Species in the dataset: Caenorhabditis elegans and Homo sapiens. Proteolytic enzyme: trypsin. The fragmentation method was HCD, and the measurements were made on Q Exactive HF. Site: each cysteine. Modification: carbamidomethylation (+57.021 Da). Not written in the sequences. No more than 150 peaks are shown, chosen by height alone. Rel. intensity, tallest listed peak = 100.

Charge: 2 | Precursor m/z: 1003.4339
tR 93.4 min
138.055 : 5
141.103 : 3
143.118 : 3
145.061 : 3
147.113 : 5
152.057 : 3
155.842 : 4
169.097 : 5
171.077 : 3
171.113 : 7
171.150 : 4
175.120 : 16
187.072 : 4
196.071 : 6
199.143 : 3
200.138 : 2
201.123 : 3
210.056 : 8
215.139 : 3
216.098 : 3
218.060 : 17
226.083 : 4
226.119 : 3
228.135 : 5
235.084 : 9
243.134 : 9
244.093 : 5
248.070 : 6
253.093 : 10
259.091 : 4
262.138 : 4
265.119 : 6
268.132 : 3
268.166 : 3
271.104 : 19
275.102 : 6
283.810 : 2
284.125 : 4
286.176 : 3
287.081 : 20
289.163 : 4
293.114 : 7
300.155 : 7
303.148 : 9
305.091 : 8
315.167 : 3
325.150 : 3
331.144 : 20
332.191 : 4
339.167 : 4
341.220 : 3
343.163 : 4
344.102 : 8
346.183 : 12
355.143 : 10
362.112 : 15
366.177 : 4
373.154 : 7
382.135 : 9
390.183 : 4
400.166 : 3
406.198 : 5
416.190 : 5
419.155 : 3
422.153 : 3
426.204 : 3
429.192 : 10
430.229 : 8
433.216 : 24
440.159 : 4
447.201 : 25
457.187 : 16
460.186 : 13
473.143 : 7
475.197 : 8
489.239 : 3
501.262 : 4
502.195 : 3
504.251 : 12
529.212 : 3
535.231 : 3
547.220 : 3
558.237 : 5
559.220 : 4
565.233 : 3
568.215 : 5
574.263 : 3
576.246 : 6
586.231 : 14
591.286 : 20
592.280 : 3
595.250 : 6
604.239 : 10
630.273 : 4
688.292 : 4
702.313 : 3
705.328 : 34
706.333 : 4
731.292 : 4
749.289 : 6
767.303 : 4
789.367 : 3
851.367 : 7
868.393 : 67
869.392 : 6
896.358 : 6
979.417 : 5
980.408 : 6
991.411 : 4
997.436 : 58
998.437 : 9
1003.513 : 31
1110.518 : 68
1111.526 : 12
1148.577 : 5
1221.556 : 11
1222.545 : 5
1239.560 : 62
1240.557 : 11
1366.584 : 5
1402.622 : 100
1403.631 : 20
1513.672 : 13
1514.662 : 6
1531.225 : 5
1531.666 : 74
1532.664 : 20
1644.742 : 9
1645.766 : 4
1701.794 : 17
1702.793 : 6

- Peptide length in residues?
  Peptide length = 18 residues.

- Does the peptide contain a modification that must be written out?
  No.

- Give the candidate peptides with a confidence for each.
  GSCGLEYELEYNSASGNR [0.99]

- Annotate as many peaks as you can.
  175.120: y1 | 289.163: y2 | 346.183: y3 | 433.216: y4 | 504.251: y5 | 591.286: y6 | 705.328: y7 | 868.393: y8 | 997.436: y9 | 1110.518: y10 | 1239.560: y11 | 1402.622: y12 | 1531.666: y13 | 1644.742: y14 | 145.061: b2 | 305.091: b3 | 362.112: b4 | 475.197: b5 | 604.239: b6 | 767.303: b7 | 416.190: y4-NH3 | 574.263: y6-NH3 | 688.292: y7-NH3 | 851.367: y8-NH3 | 979.417: y9-H2O | 980.408: y9-NH3 | 1221.556: y11-H2O | 1222.545: y11-NH3 | 1513.672: y13-H2O | 287.081: b3-H2O | 344.102: b4-H2O | 457.187: b5-H2O | 586.231: b6-H2O | 749.289: b7-H2O | 991.411: b9-H2O | 447.201: a5 | 576.246: a6 | 143.118: internal-GL-CO | 171.113: internal-GL | 215.139: internal-LE-CO | 216.098: internal-ASG | 218.060: internal-CG | 243.134: internal-LE | 248.070: internal-SC | 265.119: internal-EY-CO | 275.102: internal-EY-H2O | 293.114: internal-EY | 300.155: internal-GLE | 331.144: internal-CGL | 406.198: internal-LEY | 422.153: internal-EYE | 460.186: internal-CGLE | 706.333: y7+i | 869.392: y8+i | 998.437: y9+i | 1111.526: y10+i | 1240.557: y11+i | 1403.631: y12+i | 1514.662: y13-H2O+i | 1532.664: y13+i

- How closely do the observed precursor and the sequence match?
  m/z calculated: 1003.4314. Resulting error: +2.4 ppm.

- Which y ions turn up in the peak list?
  y1, y2, y3, y4, y5, y6, y7, y8, y9, y10, y11, y12, y13 and y14.

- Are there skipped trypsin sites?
  No site was missed.